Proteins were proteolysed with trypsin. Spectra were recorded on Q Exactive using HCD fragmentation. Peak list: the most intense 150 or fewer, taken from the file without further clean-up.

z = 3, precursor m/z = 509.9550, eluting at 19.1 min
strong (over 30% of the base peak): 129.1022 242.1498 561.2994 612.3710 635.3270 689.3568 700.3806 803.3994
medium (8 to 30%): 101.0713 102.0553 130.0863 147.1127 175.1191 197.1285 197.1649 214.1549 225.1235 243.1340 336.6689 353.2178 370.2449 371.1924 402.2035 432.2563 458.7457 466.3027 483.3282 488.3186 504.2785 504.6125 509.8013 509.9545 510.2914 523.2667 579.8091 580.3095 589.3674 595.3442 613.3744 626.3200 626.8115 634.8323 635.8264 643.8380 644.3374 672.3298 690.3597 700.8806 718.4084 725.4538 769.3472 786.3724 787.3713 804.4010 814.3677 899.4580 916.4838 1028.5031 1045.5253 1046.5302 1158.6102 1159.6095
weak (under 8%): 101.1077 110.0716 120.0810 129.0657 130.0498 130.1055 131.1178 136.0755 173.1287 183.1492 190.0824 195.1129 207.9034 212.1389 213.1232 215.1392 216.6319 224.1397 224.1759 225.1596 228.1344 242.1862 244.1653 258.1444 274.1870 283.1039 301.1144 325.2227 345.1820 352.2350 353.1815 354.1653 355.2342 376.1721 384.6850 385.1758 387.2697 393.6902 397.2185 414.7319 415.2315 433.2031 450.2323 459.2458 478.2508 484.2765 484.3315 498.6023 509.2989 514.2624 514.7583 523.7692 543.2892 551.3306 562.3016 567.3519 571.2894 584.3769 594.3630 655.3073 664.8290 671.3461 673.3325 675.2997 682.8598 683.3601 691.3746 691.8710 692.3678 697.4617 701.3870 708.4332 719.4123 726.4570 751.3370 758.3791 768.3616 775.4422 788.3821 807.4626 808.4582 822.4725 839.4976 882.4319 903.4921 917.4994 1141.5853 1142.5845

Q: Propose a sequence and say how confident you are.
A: KLQLELNQEREK
ID confidence: 99%

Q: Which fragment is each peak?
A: imm. Q = 101.07 | a1 = 101.11 | imm. E = 102.06 | y1-H2O = 129.10 | y1-NH3 = 130.09 | y1-H2O M+1 = 130.11 | y1 = 147.11 | internal-LQ-CO = 214.15 | internal-LE-CO = 215.14 | y3++ = 216.63 | b2-H2O = 224.18 | internal-LE-H2O = 225.12 | b2-NH3 = 225.16 | internal-LN = 228.13 | internal-LQ = 242.15 | b2 = 242.19 | internal-LE = 243.13 | y2-H2O = 258.14 | y5-NH3++ = 336.67 | y5++ = 345.18 | b3-H2O = 352.24 | internal-QLE-H2O = 353.18 | b3-NH3 = 353.22 | internal-LQL = 355.23 | b3 = 370.24 | internal-QLE = 371.19 | y6-NH3++ = 393.69 | y6++ = 402.20 | y3 = 432.26 | y7-NH3++ = 450.23 | y7++ = 458.75 | y7++ M+1 = 459.25 | b4-NH3 = 466.30 | b4 = 483.33 | b8++ = 484.28 | b4 M+1 = 484.33 | prec-NH3+++ = 504.28 | prec-NH3+++ M+1 = 504.61 | prec+++ = 509.95 | prec+++ M+1 = 510.29 | y8-H2O++ = 514.26 | y8++ = 523.27 | y8++ M+1 = 523.77 | y4-H2O = 543.29 | y4 = 561.30 | y4 M+1 = 562.30 | y9-NH3++ = 571.29 | y9++ = 579.81 | y9++ M+1 = 580.31 | a5 = 584.38 | b5-H2O = 594.36 | b5-NH3 = 595.34 | b5 = 612.37 | b5 M+1 = 613.37 | y10-H2O++ = 634.83 | y10-NH3++ = 635.33 | y10-NH3++ M+1 = 635.83 | y10++ = 643.84 | y10++ M+1 = 644.34 | y5-H2O = 671.35 | y5-NH3 = 672.33 | y5-NH3 M+1 = 673.33 | b11-NH3++ = 682.86 | b11-NH3++ M+1 = 683.36 | y5 = 689.36 | y5 M+1 = 690.36 | b11++ = 691.37 | y11-NH3++ = 691.87 | y11-NH3++ M+1 = 692.37 | a6 = 697.46 | y11++ = 700.38 | y11++ M+1 = 700.88 | y11++ M+2 = 701.39 | b6-NH3 = 708.43 | b6 = 725.45 | b6 M+1 = 726.46 | y6-NH3 = 786.37 | y6-NH3 M+1 = 787.37 | y6 = 803.40 | y6 M+1 = 804.40 | b7-NH3 = 822.47 | b7 = 839.50 | y7-NH3 = 899.46 | y7 = 916.48 | y8-NH3 = 1028.50 | y8 = 1045.53 | y8 M+1 = 1046.53 | y9-NH3 = 1141.59 | y9-NH3 M+1 = 1142.58 | y9 = 1158.61 | y9 M+1 = 1159.61

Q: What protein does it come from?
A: Rho-associated protein kinase 1 (ROCK1, Q13464), residues 1036 to 1047.

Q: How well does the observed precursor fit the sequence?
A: By calculation the m/z is 509.9545, which means an error of +1.0 ppm.